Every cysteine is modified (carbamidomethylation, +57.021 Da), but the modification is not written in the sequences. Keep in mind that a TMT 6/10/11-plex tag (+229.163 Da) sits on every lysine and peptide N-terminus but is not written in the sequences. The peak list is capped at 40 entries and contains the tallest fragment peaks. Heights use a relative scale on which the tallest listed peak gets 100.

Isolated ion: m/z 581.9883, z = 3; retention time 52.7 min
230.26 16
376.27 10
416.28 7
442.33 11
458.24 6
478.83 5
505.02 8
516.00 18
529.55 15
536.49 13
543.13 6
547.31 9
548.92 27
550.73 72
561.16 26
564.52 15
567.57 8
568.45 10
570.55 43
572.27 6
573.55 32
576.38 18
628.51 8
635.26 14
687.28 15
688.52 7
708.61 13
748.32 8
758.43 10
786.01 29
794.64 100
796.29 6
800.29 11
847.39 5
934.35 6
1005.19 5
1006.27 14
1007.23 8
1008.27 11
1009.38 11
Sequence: VLMNLQNNEAGRR
Probability correct: 99%
Other contenders: none in contention
Molecular formula: C69[13C]4H127N24[15N]O22S; Monoisotopic mass: 1742.9413 Da; Precursor mass error: +1.0 ppm; Species: Homo sapiens; Observed mass: 1742.943 Da
What each peak is: 230.26: y4^2+, 442.33: b2, 529.55: y9^2+, 573.55: b3, 687.28: b4, 708.61: y12^2+, 800.29: b5

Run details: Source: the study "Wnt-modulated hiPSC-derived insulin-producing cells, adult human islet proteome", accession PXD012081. The specimen is from Homo sapiens. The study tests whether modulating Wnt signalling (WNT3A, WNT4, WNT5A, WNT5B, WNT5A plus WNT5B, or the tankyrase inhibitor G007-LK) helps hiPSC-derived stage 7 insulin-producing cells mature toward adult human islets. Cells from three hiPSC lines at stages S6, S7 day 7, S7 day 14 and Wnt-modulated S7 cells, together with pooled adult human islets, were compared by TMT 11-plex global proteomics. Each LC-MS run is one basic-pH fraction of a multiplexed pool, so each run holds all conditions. Conditions of this sample: run type: fraction series; material: hiPSC-derived pancreatic endocrine cells and adult pancreatic islets (mixed in TMT pool); extract: basic pH reversed-phase peptide fraction. Proteolysis: trypsin. Acquisition: CID on Orbitrap Fusion. The fragment scans are low resolution (about ±0.5 m/z).